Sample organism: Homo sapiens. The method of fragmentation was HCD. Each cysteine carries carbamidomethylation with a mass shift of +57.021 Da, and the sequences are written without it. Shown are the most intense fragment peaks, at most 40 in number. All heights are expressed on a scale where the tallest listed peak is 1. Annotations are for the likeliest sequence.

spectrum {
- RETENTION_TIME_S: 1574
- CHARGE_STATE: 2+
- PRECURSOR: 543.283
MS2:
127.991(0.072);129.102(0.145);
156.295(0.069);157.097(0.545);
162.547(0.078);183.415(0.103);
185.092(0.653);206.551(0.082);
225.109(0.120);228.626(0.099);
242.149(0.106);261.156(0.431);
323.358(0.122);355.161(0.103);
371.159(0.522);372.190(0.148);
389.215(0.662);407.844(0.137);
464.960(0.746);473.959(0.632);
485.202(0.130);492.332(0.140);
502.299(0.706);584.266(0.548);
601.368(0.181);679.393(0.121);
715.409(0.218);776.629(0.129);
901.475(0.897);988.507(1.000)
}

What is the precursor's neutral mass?
The expression (m/z − 1.00728) × 2 evaluates to 1084.551 Da.

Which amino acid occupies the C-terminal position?
Lysine, i.e. K.

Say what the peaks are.
261.156 = y2 +NK; 389.215 = y3 +Q; 502.299 = y4 +I; 601.368 = y5 +V; 715.409 = y6 +N; 901.475 = y8 +GE; 988.507 = y9 +S; 185.092 = b2 +PS; 371.159 = b4 +GE; 485.202 = b5 +N; 584.266 = b6 +V; 129.102 = y1-H2O; 372.190 = y3-NH3; 157.097 = a2; 242.149 = internal IQ

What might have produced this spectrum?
{"PSGENVIQNK": "99%"}

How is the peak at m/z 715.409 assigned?
The annotation at m/z 715.409 is y6, which stands for the last 6 residues (NVIQNK), charge 1+.